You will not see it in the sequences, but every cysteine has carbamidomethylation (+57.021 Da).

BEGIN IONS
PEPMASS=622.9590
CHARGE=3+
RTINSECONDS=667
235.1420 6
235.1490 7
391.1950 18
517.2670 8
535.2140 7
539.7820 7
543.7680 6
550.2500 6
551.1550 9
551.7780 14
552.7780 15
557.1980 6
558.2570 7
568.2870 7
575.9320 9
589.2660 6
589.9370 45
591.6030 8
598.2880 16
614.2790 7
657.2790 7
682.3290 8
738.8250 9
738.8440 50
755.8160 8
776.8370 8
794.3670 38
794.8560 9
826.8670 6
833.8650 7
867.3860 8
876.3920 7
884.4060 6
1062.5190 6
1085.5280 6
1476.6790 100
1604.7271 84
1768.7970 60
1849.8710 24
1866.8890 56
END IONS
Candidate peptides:
1. VYQNEMANNEKELER	high
Modified residues: none; Molecular formula: C77H123N23O29S; Monoisotopic mass: 1865.8578 Da; Precursor error: -1.4 ppm; Share of listed intensity explained: 52%; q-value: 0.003
Marked peaks: [(551.78, "y9++"), (1476.68, "y12"), (738.84, "y12++"), (1604.73, "y13"), (884.41, "y14++"), (589.94, "y14+++"), (391.20, "b3"), (1085.53, "y9-NH3"), (794.37, "y13-NH3++"), (235.14, "a2"), (535.21, "int. YQNE")]

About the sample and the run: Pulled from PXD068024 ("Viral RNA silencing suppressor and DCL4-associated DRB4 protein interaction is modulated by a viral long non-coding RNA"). The sample was prepared from Nicotiana benthamiana. The sample: material: leaf; treatment: TurboID-EYFP-p14 (bait); extract: streptavidin enrichment of biotinylated proteins; dose: 200 µM biotin; time: 40 h post-infiltration plus 6 h biotin; method: timsTOF Pro 2, DDA. Digestion protease: trypsin.